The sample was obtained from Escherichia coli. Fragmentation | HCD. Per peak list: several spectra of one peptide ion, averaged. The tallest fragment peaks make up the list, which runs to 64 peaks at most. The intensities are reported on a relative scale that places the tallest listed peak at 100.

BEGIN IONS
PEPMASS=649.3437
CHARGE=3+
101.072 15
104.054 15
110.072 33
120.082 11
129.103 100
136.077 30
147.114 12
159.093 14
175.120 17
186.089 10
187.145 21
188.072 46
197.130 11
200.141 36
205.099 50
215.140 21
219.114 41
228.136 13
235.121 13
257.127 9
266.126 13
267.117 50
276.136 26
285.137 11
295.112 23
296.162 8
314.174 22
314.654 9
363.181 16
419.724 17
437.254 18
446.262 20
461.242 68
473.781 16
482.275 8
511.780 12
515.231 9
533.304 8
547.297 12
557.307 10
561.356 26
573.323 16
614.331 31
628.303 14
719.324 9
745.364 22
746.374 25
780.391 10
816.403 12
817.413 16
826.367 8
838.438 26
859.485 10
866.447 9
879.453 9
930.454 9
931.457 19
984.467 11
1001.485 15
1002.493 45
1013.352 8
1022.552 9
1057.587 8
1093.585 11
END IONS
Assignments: 147.114 [y(1)+], 866.447 [y(7)+], 129.103 [y(1)-H2O+], 200.141 [y(2)-H2O+], 101.072 [Imm-Q], 104.054 [Imm-M], 120.082 [Imm-F]
Proposed peptide: KVKNPDAQQAIFQEMAK
Match probability: 60%